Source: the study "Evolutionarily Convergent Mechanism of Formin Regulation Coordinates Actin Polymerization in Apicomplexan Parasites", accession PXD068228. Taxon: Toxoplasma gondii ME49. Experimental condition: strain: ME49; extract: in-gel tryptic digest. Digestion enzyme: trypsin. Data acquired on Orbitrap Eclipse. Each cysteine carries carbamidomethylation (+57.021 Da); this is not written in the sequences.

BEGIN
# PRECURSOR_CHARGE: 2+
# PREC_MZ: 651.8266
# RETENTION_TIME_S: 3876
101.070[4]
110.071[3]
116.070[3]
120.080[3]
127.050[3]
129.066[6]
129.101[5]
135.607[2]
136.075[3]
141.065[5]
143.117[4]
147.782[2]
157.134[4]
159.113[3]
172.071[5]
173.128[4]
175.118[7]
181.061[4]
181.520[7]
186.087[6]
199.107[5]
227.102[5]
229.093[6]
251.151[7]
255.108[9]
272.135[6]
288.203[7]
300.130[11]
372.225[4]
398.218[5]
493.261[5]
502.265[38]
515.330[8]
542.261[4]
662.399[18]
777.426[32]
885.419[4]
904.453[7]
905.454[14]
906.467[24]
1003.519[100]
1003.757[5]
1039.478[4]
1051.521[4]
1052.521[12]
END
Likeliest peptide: AGGNPEDFNILR
Confidence: secure, 99%
Not ruled out: none found
PTMs: none; Monoisotopic mass: 1301.6364 Da; Precursor error: +1.7 ppm; Organism: Toxoplasma gondii; Precursor neutral mass: 1301.639 Da; Residues whose order the peaks leave open: A1-G2, N9-I10
Annotated peaks:
175.12: y1
288.20: y2
515.33: y4
662.40: y5
777.43: y6
906.47: y7
1003.52: y8
502.27: y8^2
129.07: b2
186.09: b3
300.13: b4
493.26: y8-H2O^2
101.07: a2
272.14: a4
172.07: int. GN
199.11: int. PE-CO
227.10: int. PE
229.09: int. GGN
120.08: imm(F)